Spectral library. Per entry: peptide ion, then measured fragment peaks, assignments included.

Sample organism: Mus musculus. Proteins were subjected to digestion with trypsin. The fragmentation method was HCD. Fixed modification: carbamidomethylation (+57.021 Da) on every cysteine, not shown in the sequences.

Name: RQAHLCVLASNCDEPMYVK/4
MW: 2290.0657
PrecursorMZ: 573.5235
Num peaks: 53
100.525 7
102.055 8 imm(E)
108.664 7
108.766 7
110.072 8 imm(H)
128.698 8
129.102 33 y1-H2O
130.087 30 y1-NH3
133.043 39 imm(C(cam))
135.000 8
135.005 12
136.076 17 imm(Y)
138.576 7
147.113 45 y1
196.852 9
201.106 14 int PM-CO
202.082 12 int SN
206.469 7
224.112 7
229.101 30 int PM
233.139 9
246.182 12 y2
250.405 7
260.107 8 int CV
303.677 40 b5^2
338.188 58
341.086 7
368.196 8
369.695 41
383.693 80 b6^2
387.722 47
392.164 36 int PMY
409.246 10 y3
419.228 36
433.226 100 b7^2
438.488 8
489.770 53 b8^2
491.232 10 int PMYV
493.264 16 b4
525.286 13 b9^2
540.287 9 y4
559.798 17 b10-H2O^2
578.353 18 a5
606.346 16 b5
637.337 48 y5
742.322 9
766.378 13 b6
837.446 13
1025.055 9
1062.812 8
1184.066 9
1612.246 9
2273.111 10
Conf.: near certain

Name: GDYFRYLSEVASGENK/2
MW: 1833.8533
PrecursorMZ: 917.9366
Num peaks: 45
102.055 11 imm(E)
111.164 7
111.710 9
120.081 11 imm(F)
124.153 8
129.102 100 y1-H2O
130.086 15 y1-NH3
131.574 7
132.601 7
134.051 7
135.522 11
135.531 11
136.076 32 imm(Y)
147.113 17 y1
171.204 8
209.092 9
215.168 8
226.118 38
230.260 8
239.636 10
244.129 39 y2-NH3
261.155 61 y2
320.725 8
337.235 8
349.656 8
381.086 11
447.219 28 y4
518.740 8
534.254 25 y5
557.256 8 b9-H2O^2
605.290 13 y6
624.775 8
632.949 9
634.541 8
639.289 11 b5
742.966 10
915.433 11 b7
1103.512 9 a9
1112.398 9
1131.511 18 b9
1231.573 16
1251.107 11
1301.618 12 b11
1484.667 11
1871.254 9
Conf.: near certain

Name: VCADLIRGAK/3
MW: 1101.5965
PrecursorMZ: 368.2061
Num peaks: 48
113.071 6
117.102 49
124.945 6
129.102 12 y1-H2O
130.086 33 y1-NH3
133.043 88 imm(C(cam))
135.022 9
135.026 7
141.066 48
143.118 27
147.113 26 y1
157.109 7
159.059 24
159.076 10
161.038 7
165.148 7
187.054 48
191.836 6
201.123 28 y2-NH3
204.080 100
229.118 9
232.075 28
235.853 7
253.166 12
267.432 6
313.106 6
329.092 7
329.224 11 y6^2
347.102 42 int CAD
383.276 8 int LIR
386.738 8 y7^2
414.246 10 y4-NH3
416.261 9
431.272 13 y4
498.301 10 int DLIR
527.328 9 y5-NH3
529.347 25
544.357 48 y5
626.363 7
633.482 7
639.429 7
644.372 27
657.440 60 y6
715.411 9
740.757 7
772.465 70 y7
843.500 14 y8
1068.469 7
Conf.: near certain

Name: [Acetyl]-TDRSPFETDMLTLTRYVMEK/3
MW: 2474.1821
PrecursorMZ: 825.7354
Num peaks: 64
102.055 29 imm(E)
104.053 61 imm(M)
120.081 8 imm(F)
129.102 60 y1-H2O
130.086 65 y1-NH3
136.076 10 imm(Y)
144.065 13 b1
147.113 72 y1
187.144 8 int LT-CO
195.076 9
215.139 10 int LT
217.082 14 int TD
217.135 12 int PF-CO
222.124 6
240.134 13
245.128 6 int PF
255.109 10
258.145 51 y2-H2O
276.155 24 y2
286.145 15
300.142 11 b5^2
328.114 6
374.171 7 int PFE
407.195 25 y3
415.194 25 b3
438.197 8 b7^2
479.717 9 b8-H2O^2
484.215 6 b4-H2O
488.720 8 b8^2
502.225 31 b4
537.230 7 b9-H2O^2
570.806 5 y9^2
590.247 6 int PFETD
669.330 6 y5
692.869 6 y11^2
718.350 8 a6
746.347 48 b6
798.380 6
847.393 7 a7
865.455 6
875.389 40 b7
903.939 25 b15^2
926.476 24 y7
966.511 7
971.471 11
978.546 7
985.474 8 b16^2
994.507 9
1012.516 13
1021.007 22
1035.007 16 b17^2
1039.560 26 y8
1086.527 13
1091.464 100 b9
1100.525 10 b18^2
1122.592 5 y9-H2O
1123.589 6 y9-NH3
1125.590 5
1140.608 50 y9
1151.047 10
1165.044 9 b19^2
1222.506 25 b10
1253.694 16 y10
1384.726 6 y11
Conf.: near certain